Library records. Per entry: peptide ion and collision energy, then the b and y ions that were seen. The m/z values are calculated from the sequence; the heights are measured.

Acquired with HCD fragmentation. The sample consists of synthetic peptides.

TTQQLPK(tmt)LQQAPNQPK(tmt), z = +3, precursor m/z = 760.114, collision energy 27
237.168 2 y2(2+)
331.161 3 b3
376.276 7 y1
406.745 42 y5(2+)
442.264 9 y6(2+)
459.220 18 b4
473.328 55 y2
513.811 2 b7(2+)
570.353 4 b8(2+)
572.304 18 b5
601.387 9 y3
634.382 5 b9(2+)
669.357 2 b6
698.411 10 b10(2+)
715.430 6 y4
733.930 16 b11(2+)
805.493 3 y10(2+)
812.483 79 y5
854.020 100 y11(2+)
883.520 17 y6
903.507 4 b14(2+)
910.562 20 y12(2+)
974.591 10 y13(2+)
1011.578 6 y7
1267.757 2 b9
1395.816 4 b10
1466.853 8 b11

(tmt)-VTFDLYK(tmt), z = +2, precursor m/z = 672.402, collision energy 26
329.239 82 b1
376.276 29 y1
430.286 32 b2
539.339 24 y2
577.355 13 b3
652.423 91 y3
692.382 100 b4
767.450 14 y4
805.466 15 b5
914.518 21 y5
968.529 20 b6
1015.566 61 y6

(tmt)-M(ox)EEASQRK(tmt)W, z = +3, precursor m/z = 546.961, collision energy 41
205.097 10 y1
359.732 5 y3(2+)
377.206 8 b1
423.761 21 y4(2+)
467.277 10 y5(2+)
502.796 97 y6(2+)
506.248 13 b2
562.355 100 y2
567.317 54 y7(2+)
631.838 90 y8(2+)
635.291 18 b3
706.328 8 b4
933.547 5 y5
1004.584 5 y6
1077.520 3 b7
1133.626 3 y7

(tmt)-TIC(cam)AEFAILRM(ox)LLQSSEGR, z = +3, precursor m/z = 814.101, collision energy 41
175.119 40 y1
232.140 81 y2
331.218 49 b1
361.183 8 y3
444.302 29 b2
448.215 12 y4
535.247 19 y5
604.333 34 b3
663.306 17 y6
675.370 34 b4
702.897 12 b10(2+)
745.411 2 y13(2+)
776.390 35 y7
804.412 100 b5
832.957 1 b12(2+)
889.474 22 y8
951.481 43 b6
1022.518 55 b7
1135.602 19 b8
1248.686 7 b9
1418.778 1 y12

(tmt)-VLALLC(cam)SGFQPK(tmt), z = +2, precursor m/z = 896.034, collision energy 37
329.239 39 b1
376.276 9 y1
442.323 35 b2
473.328 100 y2
513.360 52 b3
601.387 8 y3
626.444 45 b4
739.528 25 b5
748.456 4 y4
805.477 9 y5
892.509 12 y6
899.559 9 b6
986.591 6 b7
1043.612 8 b8
1052.540 18 y7
1165.624 13 y8
1190.681 9 b9
1278.708 8 y9
1318.739 12 b10
1349.745 8 y10
1462.829 8 y11

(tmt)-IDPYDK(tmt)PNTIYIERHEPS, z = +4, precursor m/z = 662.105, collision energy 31
106.050 3 y1
203.103 96 y2
313.156 17 y5(2+)
332.145 1 y3
343.254 5 b1
377.678 1 y6(2+)
434.220 5 y7(2+)
458.281 56 b2
469.204 1 y4
515.751 13 y8(2+)
555.334 11 b3
572.293 3 y9(2+)
595.845 100 b6(2+)
604.998 4 y13(3+)
625.305 5 y5
701.393 13 b8(2+)
718.397 3 b4
726.405 8 b14(3+)
728.365 3 y12(2+)
730.046 12 y16(3+)
751.916 32 b9(2+)
754.348 12 y6
772.091 12 b15(3+)
808.458 15 b10(2+)
815.106 47 b16(3+)
833.424 11 b5
867.432 15 y7
889.990 5 b11(2+)
964.507 1 y14(2+)
1030.495 28 y8
1143.579 3 y9

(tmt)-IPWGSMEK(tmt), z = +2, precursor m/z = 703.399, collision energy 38
343.254 100 b1
376.276 26 y1
440.307 3 b2
483.749 2 y6(2+)
505.318 12 y2
532.276 8 y7(2+)
626.386 3 b3
636.359 8 y3
683.408 1 b4
723.391 8 y4
770.440 1 b5
780.412 26 y5
966.492 9 y6
1063.544 55 y7

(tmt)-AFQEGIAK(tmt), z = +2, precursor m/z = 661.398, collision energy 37
301.207 31 b1
376.276 100 y1
447.313 27 y2
448.276 15 b2
576.334 13 b3
617.418 98 y4
705.377 17 b4
746.461 14 y5
762.398 13 b5
874.520 12 y6
875.482 21 b6
946.520 10 b7
1021.588 10 y7